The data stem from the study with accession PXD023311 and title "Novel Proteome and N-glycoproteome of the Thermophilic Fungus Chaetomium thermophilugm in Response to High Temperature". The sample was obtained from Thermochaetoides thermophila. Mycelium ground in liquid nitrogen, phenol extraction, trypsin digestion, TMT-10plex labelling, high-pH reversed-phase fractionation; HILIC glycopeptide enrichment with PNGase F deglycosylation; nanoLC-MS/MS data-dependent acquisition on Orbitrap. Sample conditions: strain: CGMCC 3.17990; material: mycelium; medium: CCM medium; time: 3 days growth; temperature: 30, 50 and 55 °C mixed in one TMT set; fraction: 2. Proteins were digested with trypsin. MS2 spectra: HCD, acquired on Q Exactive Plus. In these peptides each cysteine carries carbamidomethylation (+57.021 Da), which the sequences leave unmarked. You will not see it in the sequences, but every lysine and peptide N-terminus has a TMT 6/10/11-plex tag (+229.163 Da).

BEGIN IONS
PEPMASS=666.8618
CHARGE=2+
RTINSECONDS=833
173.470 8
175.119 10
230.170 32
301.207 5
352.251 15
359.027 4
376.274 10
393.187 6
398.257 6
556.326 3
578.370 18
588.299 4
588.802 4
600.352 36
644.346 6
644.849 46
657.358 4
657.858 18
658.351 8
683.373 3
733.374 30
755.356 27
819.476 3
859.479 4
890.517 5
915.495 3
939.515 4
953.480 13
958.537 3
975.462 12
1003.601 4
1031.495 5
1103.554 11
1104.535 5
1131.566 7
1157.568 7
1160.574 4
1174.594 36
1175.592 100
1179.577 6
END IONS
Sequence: GMTVDTTK plus a sodium ion in place of a proton (+21.982 Da), site not determined
Est. probability: 0.25
Measured neutral mass: 1331.709 Da
Annotation:
cleaved tag 230.170
y1 376.274
y3 578.370
precursor-H2O^2 657.858
precursor-NH3^2 658.351
b5 755.356
y6 915.495